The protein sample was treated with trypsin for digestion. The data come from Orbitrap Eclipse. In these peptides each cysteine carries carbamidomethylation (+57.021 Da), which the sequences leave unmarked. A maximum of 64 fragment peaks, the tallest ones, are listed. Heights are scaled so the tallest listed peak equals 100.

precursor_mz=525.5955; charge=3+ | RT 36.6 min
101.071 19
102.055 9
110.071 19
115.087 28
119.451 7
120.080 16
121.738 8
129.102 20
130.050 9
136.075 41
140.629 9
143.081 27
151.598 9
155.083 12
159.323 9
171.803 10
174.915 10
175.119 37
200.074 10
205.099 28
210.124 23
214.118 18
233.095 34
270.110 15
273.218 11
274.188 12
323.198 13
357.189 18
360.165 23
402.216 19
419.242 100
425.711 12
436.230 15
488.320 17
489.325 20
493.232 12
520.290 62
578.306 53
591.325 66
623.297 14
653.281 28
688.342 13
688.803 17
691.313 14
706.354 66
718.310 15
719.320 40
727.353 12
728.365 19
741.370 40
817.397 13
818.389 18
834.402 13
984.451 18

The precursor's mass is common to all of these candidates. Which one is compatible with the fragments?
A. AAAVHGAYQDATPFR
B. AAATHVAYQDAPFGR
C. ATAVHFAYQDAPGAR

Best fit: A
Counting the matched b and y ions gives 12 for A, 3 for B and 1 for C.

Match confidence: secure, 99%
Fragment matches: {"y1": 175.119, "y3": 419.242, "y3^2": 210.124, "y4": 520.290, "y5": 591.325, "y6": 706.354, "y7": 834.402, "b2": 143.081, "b3": 214.118, "b7": 578.306, "b8": 741.370, "b10": 984.451, "y3-NH3": 402.216, "y6-H2O": 688.342, "y7-NH3": 817.397, "y11-NH3^2": 623.297, "a2": 115.087, "imm. Q": 101.071, "imm. H": 110.071, "imm. F": 120.080, "imm. Y": 136.075}